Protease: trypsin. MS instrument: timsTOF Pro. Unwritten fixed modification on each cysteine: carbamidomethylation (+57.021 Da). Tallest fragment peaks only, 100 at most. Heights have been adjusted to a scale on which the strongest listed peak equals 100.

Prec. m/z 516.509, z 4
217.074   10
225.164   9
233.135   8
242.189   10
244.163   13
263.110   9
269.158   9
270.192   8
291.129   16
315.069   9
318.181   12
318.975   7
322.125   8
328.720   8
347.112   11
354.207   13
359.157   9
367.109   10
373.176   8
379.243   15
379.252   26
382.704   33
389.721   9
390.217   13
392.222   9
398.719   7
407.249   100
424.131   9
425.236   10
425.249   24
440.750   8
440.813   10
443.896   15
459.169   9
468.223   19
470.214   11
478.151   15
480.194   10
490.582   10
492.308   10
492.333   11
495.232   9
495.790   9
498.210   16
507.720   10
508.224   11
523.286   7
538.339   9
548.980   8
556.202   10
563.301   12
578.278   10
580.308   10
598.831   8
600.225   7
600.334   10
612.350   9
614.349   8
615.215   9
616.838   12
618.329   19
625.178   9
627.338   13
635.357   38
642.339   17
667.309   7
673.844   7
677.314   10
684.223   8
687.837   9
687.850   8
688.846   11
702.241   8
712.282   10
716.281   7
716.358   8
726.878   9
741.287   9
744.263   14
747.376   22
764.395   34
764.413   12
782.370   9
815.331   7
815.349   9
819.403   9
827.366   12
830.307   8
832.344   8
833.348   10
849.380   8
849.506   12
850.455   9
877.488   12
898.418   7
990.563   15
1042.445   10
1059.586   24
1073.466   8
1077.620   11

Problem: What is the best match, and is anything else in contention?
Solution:
- RLHIDEILSHCWMQPK (99%)

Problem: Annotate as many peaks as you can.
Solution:
| m/z | ion |
|---|---|
| 244.163 | y2 |
| 270.192 | b2 |
| 318.181 | b5^2 |
| 379.252 | a3 |
| 382.704 | b6^2 |
| 390.217 | b3-NH3 |
| 407.249 | b3 |
| 495.790 | b8^2 |
| 498.210 | int LSHC |
| 598.831 | b10-H2O^2 |
| 615.215 | int HCWM |
| 618.329 | b5-NH3 |
| 635.357 | b5 |
| 687.850 | b11^2 |
| 747.376 | b6-NH3 |
| 764.413 | b6 |
| 832.344 | y6-NH3 |
| 849.380 | y6 |
| 877.488 | b7 |
| 990.563 | b8 |
| 1059.586 | b9-H2O |
| 1073.466 | y8 |
| 1077.620 | b9 |

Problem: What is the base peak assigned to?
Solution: You are looking at b3 at m/z 407.249, which corresponds to the first 3 residues (RLH), charge 1+.

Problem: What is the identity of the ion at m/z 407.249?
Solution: The identity of the m/z 407.249 peak is b3: the first 3 residues (RLH), charge 1+.

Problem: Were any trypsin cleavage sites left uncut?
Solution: The missed-cleavage count is 1, with no cut after R1.